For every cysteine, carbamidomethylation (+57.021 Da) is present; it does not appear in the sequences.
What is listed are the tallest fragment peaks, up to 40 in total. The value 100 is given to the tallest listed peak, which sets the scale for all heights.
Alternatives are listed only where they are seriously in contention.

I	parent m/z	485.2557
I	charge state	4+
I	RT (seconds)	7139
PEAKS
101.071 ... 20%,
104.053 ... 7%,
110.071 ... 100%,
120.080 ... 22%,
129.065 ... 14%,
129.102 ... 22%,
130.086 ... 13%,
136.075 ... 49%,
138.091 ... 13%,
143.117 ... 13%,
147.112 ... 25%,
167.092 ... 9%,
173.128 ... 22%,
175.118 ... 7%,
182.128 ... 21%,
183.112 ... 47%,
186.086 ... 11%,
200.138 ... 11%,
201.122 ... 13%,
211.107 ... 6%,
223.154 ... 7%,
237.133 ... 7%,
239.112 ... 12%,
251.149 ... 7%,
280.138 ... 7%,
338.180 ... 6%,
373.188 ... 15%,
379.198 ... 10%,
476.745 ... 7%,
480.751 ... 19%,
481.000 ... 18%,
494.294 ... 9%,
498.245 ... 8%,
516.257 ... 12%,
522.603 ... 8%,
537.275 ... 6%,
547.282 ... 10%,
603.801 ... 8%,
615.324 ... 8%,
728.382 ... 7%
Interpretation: QVAGQAAHLYGQVVHTMK
Certainty: 90%
Modified residues: none | Calculated mass: 1936.9942 Da | Precursor mass error: -0.2 ppm | Intensity explained: 69% | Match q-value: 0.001 | Protein: Bm8718 (Bm8718, A0A0J9XMP1) | Location: 38-55 | Organism: Brugia malayi | Measured neutral mass: 1936.994 Da | Order not fixed by the main ion series: Q1-A3, G4-V13, T16-M17
Fragment annotation: 101.07 = a1; 104.05 = M immonium; 110.07 = H immonium; 129.07 = int AG; 129.10 = y1-H2O; 130.09 = y1-NH3; 136.08 = Y immonium; 147.11 = y1; 186.09 = int GQ; 200.14 = a2; 211.11 = b2-NH3; 223.15 = int HL-CO; 237.13 = int VH; 239.11 = int HT; 251.15 = int HL; 280.14 = int AAH; 338.18 = b4-H2O; 373.19 = b8-H2O++; 379.20 = y3; 480.75 = precursor-H2O++++; 481.00 = precursor-NH3++++; 498.25 = y4-H2O; 516.26 = y4; 537.28 = b6-H2O; 547.28 = y15+++; 603.80 = b12-H2O++; 615.32 = y5

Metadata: The sample material stems from Brugia malayi. Sample conditions: material: microfilariae; time: microfilariae; treatment: PNGase F deglycosylation in 18O water; extract: total tryptic peptides (no enrichment). Protease for the digest: trypsin. Instrument: Q Exactive (fragmentation by HCD).